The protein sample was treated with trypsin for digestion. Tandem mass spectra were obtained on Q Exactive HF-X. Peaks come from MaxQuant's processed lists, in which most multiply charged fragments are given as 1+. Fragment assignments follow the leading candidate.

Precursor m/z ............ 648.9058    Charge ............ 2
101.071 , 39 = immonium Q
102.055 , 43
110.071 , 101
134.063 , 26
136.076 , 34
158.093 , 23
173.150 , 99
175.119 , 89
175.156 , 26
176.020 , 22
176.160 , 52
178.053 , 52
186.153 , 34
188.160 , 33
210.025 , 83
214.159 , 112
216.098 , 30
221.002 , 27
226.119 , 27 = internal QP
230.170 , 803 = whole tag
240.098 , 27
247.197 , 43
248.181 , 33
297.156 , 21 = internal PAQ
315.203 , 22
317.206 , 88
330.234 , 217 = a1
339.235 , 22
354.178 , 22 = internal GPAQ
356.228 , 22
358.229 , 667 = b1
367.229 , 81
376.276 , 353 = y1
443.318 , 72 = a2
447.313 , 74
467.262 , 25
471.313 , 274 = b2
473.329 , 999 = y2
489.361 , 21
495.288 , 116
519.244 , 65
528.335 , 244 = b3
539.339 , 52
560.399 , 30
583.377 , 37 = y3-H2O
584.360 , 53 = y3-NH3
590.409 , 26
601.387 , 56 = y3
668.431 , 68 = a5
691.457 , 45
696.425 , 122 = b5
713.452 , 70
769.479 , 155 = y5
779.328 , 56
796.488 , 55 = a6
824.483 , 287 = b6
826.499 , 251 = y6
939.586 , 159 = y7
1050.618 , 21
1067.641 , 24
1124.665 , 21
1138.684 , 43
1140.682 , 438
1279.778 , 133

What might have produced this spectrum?
  (+229.16)-QLGPAQPK(+229.16): 99%

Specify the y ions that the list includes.
y1, y2, y3, y5, y6 and y7.

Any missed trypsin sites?
Missed sites: 0.